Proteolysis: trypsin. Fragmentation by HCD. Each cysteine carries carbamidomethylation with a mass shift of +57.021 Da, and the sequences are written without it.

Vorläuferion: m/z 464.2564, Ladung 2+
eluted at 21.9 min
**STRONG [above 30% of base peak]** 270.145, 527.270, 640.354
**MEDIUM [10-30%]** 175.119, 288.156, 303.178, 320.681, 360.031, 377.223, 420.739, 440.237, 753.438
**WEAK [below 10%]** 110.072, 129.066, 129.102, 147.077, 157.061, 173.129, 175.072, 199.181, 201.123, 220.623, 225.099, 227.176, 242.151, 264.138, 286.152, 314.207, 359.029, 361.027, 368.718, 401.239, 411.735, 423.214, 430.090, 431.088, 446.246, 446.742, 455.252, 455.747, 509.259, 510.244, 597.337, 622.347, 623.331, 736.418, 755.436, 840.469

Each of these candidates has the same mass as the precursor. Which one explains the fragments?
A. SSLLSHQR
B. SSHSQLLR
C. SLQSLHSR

A fits best.

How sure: probable, 90%
Other candidates: SSLISHQR, outside chance, 10%
Assignments, taking the likeliest candidate: y(4) = 527.270, y(5) = 640.354, b(3)-H2O = 270.145, y(6) = 753.438, y(3) = 440.237, b(3) = 288.156, y(6)(2+) = 377.223, y(5)(2+) = 320.681, y(1) = 175.119, y(2) = 303.178, y(7)(2+) = 420.739, b(2) = 175.072, a(2) = 147.077, y(4)(2+) = 264.138, internal-LL-CO = 199.181, y(4)-NH3 = 510.244, internal-SL-CO = 173.129, prec-H2O(2+) = 455.252, internal-SL = 201.123, y(5)-H2O = 622.347, y(5)-NH3 = 623.331, y(4)-H2O = 509.259, y(2)-NH3 = 286.152, internal-SH = 225.099, imm. H = 110.072, internal-LL = 227.176, y(7) = 840.469, b(2)-H2O = 157.061, y(3)-NH3 = 423.214, y(6)-NH3 = 736.418, b(4) = 401.239, internal-SLL = 314.207, y(7)-H2O(2+) = 411.735